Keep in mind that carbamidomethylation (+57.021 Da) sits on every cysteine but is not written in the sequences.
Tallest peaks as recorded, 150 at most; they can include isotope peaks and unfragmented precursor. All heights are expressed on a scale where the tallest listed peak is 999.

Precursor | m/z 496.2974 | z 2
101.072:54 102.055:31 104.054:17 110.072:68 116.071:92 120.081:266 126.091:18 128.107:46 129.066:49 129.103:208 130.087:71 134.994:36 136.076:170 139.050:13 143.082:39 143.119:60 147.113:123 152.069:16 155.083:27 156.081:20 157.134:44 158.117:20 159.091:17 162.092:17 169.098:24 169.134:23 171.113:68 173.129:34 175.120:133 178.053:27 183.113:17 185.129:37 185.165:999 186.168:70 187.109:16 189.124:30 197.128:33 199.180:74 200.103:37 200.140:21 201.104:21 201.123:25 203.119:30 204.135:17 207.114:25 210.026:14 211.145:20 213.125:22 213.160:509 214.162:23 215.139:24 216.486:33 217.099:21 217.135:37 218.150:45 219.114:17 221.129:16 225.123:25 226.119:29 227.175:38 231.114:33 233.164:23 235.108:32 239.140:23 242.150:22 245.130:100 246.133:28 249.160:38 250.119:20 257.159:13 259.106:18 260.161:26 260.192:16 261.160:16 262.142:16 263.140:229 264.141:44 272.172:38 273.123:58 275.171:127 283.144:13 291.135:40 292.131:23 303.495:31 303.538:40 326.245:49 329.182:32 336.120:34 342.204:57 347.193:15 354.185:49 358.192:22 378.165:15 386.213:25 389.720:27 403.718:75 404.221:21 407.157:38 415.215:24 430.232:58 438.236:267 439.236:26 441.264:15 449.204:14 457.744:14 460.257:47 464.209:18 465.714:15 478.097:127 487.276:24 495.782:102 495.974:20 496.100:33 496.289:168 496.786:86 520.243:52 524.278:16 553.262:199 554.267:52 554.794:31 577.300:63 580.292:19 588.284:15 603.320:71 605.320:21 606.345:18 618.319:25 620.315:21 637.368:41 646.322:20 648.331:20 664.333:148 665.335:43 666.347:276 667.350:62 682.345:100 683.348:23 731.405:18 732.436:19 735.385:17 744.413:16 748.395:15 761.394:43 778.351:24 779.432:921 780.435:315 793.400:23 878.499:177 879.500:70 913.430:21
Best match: IVLIDYGAK (prob. 99%)
Chemical formula: C47H78N10O13 | Calculated monoisotopic mass: 990.5750 Da | Explained intensity: 54% | Bonds covered: 8 of 8 | Observed mass: 990.580 Da | Order taken from the database: none
Interpreted peaks:
- internal-GA-28, 101.072
- internal-GA, 129.066
- y1-18, 129.103
- y1-17, 130.087
- imm(Y), 136.076
- y1, 147.113
- a2, 185.165
- a2 isotope, 186.168
- internal-LI-28, 199.180
- y2-18, 200.140
- y2-17, 201.123
- b2, 213.160
- b2 isotope, 214.162
- y2, 218.150
- internal-LI, 227.175
- y3-18, 257.159
- y3, 275.171
- internal-YGA, 292.131
- b3, 326.245
- internal-DYG, 336.120
- internal-LID, 342.204
- internal-DYGA, 407.157
- y4, 438.236
- y4 isotope, 439.236
- internal-IDYG, 449.204
- y5, 553.262
- y5 isotope, 554.267
- y6-18, 648.331
- y6, 666.347
- y6 isotope, 667.350
- y7, 779.432
- y7 isotope, 780.435
- y8, 878.499
- y8 isotope, 879.500

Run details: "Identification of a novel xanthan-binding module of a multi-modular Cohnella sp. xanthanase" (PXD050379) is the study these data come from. This sample is of Cohnella sp. origin. A xanthan-degrading Cohnella sp. isolate from spoiled food thickener was grown on LB, glucose mineral medium or xanthan mineral medium. Culture supernatant secretomes (three biological replicates per medium) were compared by label-free proteomics to find xanthan-induced enzymes, leading to the xanthanase CspXan9 and its novel CBM66 xanthan-binding module. Sample conditions: strain: 56 VKM B-36720; genome: JAZDQE000000000; material: culture supernatant (secretome); extract: in-gel tryptic digest. The protease used was trypsin. Acquisition details: instrument Q Exactive HF, fragmentation HCD.